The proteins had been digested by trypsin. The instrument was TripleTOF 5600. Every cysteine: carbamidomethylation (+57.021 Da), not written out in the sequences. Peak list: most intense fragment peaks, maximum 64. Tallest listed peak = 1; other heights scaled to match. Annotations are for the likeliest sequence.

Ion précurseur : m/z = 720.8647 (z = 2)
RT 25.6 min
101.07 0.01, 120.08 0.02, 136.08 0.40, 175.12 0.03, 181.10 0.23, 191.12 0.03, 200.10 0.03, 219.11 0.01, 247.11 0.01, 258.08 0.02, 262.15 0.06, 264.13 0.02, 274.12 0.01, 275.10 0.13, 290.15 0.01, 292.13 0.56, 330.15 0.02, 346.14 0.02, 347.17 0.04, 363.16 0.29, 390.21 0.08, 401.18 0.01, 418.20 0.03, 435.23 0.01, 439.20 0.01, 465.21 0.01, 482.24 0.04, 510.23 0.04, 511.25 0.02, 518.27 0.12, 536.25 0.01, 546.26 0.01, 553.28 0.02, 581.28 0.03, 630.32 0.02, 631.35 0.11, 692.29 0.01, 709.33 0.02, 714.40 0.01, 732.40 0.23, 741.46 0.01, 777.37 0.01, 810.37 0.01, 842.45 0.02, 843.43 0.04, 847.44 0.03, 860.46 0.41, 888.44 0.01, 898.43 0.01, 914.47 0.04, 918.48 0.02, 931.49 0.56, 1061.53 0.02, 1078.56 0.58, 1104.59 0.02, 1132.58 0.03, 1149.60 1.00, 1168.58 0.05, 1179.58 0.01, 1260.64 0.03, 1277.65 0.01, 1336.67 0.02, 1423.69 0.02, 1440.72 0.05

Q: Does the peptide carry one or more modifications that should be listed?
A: No, none to report.

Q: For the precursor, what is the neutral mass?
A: Take the m/z, subtract 1.00728, multiply what remains by 2, and you get 1439.715 Da.

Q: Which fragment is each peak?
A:
| m/z | ion |
|---|---|
| 1149.60 | y10 |
| 1078.56 | y9 |
| 292.13 | b2 |
| 931.49 | y8 |
| 860.46 | y7 |
| 136.08 | Y immonium |
| 363.16 | b3 |
| 732.40 | y6 |
| 275.10 | b2-NH3 |
| 518.27 | y4 |
| 631.35 | y5 |
| 390.21 | y3 |
| 262.15 | y2 |
| 1440.72 | prec |
| 347.17 | QAF internal |
| 510.23 | b4 |
| 482.24 | a4 |
| 914.47 | y8-NH3 |
| 843.43 | y7-NH3 |
| 1132.58 | y10-NH3 |
| 581.28 | b5 |
| 191.12 | AF-CO internal |
| 200.10 | QA internal |
| 175.12 | y1 |
| 1260.64 | y11-NH3 |
| 630.32 | y11-H2O++ |
| 842.45 | y7-H2O |
| 709.33 | b6 |
| 553.28 | a5 |
| 1061.53 | y9-NH3 |
| 346.14 | b3-NH3 |
| 264.13 | a2 |
| 120.08 | F immonium |
| 1179.58 | b10 |
| 219.11 | AF internal |
| 274.12 | b2-H2O |
| 290.15 | AFA internal |
| 714.40 | y6-H2O |
| 810.37 | b7 |
| 101.07 | Q immonium |
| 1277.65 | y11 |

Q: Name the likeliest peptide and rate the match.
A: YQAFAQTLQQSR
Reliability: 0.99
Next best: none close

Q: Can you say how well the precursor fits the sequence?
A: By calculation the m/z is 720.8651, which means an error of -0.6 ppm.